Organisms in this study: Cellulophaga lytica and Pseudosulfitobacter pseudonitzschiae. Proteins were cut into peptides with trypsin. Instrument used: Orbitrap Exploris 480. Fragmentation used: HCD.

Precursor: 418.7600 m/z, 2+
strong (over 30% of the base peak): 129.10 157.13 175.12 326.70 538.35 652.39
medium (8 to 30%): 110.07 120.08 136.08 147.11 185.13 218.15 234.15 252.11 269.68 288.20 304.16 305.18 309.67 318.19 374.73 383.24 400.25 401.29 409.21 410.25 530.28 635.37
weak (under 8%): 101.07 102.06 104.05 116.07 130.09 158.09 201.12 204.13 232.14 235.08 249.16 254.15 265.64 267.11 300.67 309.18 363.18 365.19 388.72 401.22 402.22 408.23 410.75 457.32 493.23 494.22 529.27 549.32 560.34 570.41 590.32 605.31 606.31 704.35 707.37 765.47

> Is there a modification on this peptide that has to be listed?
No, there is none to report.

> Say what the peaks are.
y1 175.12, y2 288.20, y3 401.29, y4 538.35, y4 2+ 269.68, y5 652.39, y5 2+ 326.70, y6 765.47, y6 2+ 383.24, b2 185.13, y1-NH3 158.09, y5-NH3 635.37, y5-NH3 2+ 318.19, y6-NH3 2+ 374.73, a2 157.13, internal NH 252.11, internal INH 365.19, imm. H 110.07

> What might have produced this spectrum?
1. AINHILR | 99%

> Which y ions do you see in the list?
y1, y2, y3, y4, y5 and y6.

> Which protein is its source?
Uncharacterized protein (Celly_3106, F0RDW8, Cellulophaga lytica), residues 92 to 98.

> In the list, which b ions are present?
b2.